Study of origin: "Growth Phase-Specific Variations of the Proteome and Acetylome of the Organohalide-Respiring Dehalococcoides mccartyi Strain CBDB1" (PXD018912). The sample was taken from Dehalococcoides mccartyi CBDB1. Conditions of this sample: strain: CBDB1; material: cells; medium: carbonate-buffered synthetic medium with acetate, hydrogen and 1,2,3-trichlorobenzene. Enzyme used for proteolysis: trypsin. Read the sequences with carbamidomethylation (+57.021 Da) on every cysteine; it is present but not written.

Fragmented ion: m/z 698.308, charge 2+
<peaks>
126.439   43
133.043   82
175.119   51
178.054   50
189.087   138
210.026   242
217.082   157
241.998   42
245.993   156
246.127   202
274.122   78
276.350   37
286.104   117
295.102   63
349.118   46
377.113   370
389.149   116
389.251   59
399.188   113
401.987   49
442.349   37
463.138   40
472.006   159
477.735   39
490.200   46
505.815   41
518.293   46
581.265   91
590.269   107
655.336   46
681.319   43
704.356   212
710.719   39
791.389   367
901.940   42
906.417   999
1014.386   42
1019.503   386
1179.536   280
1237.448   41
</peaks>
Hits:
  SECIDSGEETLR (prob. 99%)
Mods: only the fixed ones
Molecular formula: C54H90N16O25S
Calculated mass: 1394.5984 Da
Share of listed intensity explained: 72%
Bond coverage: 8 of 11
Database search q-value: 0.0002
Source protein: GMP synthase [glutamine-hydrolyzing] (guaA, Q3ZXH7)
Protein positions: 12-23
Taxon: Dehalococcoides mccartyi
Order taken from the database: S1-E2, G7-E8, T10-L11
Ion assignments:
* 133.043 = immonium C(cam)
* 175.119 = y1
* 189.087 = a2
* 217.082 = b2
* 246.127 = int. CI-CO
* 274.122 = int. CI
* 349.118 = a3
* 377.113 = b3
* 389.149 = int. CID
* 389.251 = y3
* 490.200 = b4
* 518.293 = y4
* 581.265 = y10-H2O++
* 590.269 = y10++
* 704.356 = y6
* 791.389 = y7
* 906.417 = y8
* 1019.503 = y9
* 1179.536 = y10